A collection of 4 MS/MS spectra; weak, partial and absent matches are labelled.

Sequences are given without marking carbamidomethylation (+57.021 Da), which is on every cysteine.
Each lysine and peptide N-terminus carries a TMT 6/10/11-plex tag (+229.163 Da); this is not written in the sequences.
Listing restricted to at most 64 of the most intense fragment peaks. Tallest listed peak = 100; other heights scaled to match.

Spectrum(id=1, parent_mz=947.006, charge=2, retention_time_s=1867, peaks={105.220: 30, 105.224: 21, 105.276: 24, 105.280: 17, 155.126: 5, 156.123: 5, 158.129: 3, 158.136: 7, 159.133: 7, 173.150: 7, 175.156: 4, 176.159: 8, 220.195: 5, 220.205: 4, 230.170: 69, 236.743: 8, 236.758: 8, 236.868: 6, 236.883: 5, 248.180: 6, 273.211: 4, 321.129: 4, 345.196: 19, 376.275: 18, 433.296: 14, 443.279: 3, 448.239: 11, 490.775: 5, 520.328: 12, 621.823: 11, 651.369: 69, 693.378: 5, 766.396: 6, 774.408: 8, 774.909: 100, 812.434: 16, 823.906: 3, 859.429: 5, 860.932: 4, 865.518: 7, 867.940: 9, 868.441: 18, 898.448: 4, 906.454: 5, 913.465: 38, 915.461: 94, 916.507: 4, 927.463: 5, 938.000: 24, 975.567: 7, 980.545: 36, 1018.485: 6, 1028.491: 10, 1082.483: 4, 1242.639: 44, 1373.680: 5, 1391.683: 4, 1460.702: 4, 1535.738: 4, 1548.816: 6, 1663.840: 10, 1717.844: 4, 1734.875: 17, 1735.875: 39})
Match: DYKDFDMSGK
Probability: 0.99
Assignments: 774.909: y9^2 | 651.369: y4 | 230.170: cleaved tag | 1242.639: b6 | 913.465: y6 | 980.545: b4 | 938.000: p-H2O^2 | 345.196: b1 | 376.275: y1 | 433.296: y2 | 520.328: y3 | 621.823: b6^2 | 1028.491: y7 | 865.518: b3 | 766.396: y5 | 1548.816: y9 | 1373.680: b7 | 693.378: y8^2 | 1460.702: b8

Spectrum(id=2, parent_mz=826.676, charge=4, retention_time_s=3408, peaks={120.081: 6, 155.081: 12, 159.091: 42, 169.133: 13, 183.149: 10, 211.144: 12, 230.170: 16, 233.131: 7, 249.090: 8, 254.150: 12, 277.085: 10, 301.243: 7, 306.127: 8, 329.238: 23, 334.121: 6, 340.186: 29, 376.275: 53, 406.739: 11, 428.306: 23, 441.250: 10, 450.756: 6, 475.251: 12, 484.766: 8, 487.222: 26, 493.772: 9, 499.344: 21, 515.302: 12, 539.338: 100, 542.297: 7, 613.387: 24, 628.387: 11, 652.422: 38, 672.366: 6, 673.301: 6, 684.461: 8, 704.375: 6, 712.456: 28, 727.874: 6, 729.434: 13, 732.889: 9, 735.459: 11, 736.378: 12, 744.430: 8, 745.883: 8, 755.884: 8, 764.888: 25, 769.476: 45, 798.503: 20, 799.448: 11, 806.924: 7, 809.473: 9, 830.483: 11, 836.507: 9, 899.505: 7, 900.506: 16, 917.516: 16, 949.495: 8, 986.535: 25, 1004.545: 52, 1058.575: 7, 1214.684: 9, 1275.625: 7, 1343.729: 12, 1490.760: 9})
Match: LGDLTTSSPLEM[+15.9949]WVGPVGCSATM[+15.9949]IYK
Probability: 0.99
Assignments: 539.338: y2 | 376.275: y1 | 1004.545: b8 | 159.091: immonium W | 652.422: y3 | 340.186: int. PLE | 487.222: int. PLEM[+15.9949] | 986.535: b8-H2O | 764.888: y12^2 | 900.506: y5 | 230.170: cleaved tag | 917.516: b7 | 729.434: b5 | 515.302: b3 | 736.378: y11^2 | 1343.729: b11 | 211.144: int. PL | 155.081: int. GP | 254.150: int. VGP | 628.387: b4 | 830.483: b6 | 735.459: y4-CH4SO | 277.085: int. EM[+15.9949] | 183.149: int. PL-CO | 836.507: y5-CH4SO | 1214.684: b10 | 1490.760: b12 | 732.889: y12-CH4SO^2 | 306.127: int. M[+15.9949]W-CO | 249.090: int. TM[+15.9949] | 755.884: y12-H2O^2 | 899.505: b7-H2O | 1058.575: y7 | 1275.625: y9 | 704.375: y11-CH4SO^2 | 450.756: y5^2 | 673.301: int. PLEM[+15.9949]W | 334.121: int. M[+15.9949]W

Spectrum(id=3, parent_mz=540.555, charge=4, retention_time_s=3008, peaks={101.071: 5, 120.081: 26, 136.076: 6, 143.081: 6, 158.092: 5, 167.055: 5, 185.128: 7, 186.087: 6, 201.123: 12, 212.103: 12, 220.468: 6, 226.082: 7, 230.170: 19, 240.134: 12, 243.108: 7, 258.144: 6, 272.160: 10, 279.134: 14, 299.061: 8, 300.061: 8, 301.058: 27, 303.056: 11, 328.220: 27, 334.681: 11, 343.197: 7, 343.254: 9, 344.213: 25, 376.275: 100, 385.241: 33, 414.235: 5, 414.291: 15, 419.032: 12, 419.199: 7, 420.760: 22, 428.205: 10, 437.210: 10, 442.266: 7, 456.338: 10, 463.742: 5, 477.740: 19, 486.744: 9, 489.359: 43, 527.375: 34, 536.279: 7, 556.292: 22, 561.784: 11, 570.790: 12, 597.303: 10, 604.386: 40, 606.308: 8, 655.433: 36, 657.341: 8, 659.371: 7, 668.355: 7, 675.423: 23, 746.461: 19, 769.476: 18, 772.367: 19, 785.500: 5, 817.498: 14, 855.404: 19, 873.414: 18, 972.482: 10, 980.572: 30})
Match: NPDTDTVVSALAAADLK
Probability: 0.99
Assignments: 376.275: y1 | 489.359: y2 | 604.386: y3 | 344.213: b1 | 675.423: y4 | 556.292: b3 | 772.367: b5 | 746.461: y5 | 855.404: b6-H2O | 230.170: cleaved tag | 873.414: b6 | 817.498: y6 | 240.134: int. VSA-H2O | 972.482: b7 | 272.160: int. SAL | 657.341: b4 | 343.197: int. SALA | 258.144: int. VSA

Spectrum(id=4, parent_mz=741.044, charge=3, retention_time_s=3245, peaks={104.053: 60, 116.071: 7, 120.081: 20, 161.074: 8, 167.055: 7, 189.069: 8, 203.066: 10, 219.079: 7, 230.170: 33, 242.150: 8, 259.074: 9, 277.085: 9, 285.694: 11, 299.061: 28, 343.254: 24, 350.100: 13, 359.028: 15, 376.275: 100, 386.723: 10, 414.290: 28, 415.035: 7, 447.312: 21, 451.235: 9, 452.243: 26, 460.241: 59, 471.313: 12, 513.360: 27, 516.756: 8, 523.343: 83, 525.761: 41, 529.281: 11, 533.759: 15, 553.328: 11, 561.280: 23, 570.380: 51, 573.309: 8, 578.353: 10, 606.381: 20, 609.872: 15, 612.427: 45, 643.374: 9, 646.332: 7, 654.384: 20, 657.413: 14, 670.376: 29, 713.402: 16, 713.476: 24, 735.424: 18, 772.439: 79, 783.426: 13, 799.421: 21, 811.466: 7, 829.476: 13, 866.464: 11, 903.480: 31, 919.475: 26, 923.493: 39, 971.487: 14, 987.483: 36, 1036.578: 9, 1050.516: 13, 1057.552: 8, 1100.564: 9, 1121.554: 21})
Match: IAGVSDM[+15.9949]MALGM[+15.9949]EMFK
Probability: 0.30
Next best: IAGVSDMM[+15.9949]ALGM[+15.9949]EMFK, 0.30; IAGVSDM[+15.9949]MALGMEM[+15.9949]FK, 0.15; IAGVSDMM[+15.9949]ALGMEM[+15.9949]FK, 0.15
Assignments for the leading candidate: 376.275: y1 | 523.343: y2 | 772.439: b6 | 104.053: immonium M | 570.380: b4 | 987.483: y6 | 230.170: cleaved tag | 414.290: b2 | 919.475: b7 | 343.254: b1 | 1121.554: b9 | 654.384: y3 | 120.081: immonium F | 657.413: b5 | 1050.516: b8 | 783.426: y4 | 350.100: int. SDM[+15.9949] | 471.313: b3 | 866.464: y5-CH4SO | 203.066: int. SD | 1100.564: y7 | 259.074: int. M[+15.9949]E-H2O | 277.085: int. M[+15.9949]E | 242.150: int. ALG | 1057.552: b9-CH4SO

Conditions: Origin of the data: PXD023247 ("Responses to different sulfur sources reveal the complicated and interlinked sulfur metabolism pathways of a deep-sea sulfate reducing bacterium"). organism=Oceanidesulfovibrio marinus. Protease for the digest: trypsin. Instrument: Q Exactive Plus (fragmentation by HCD).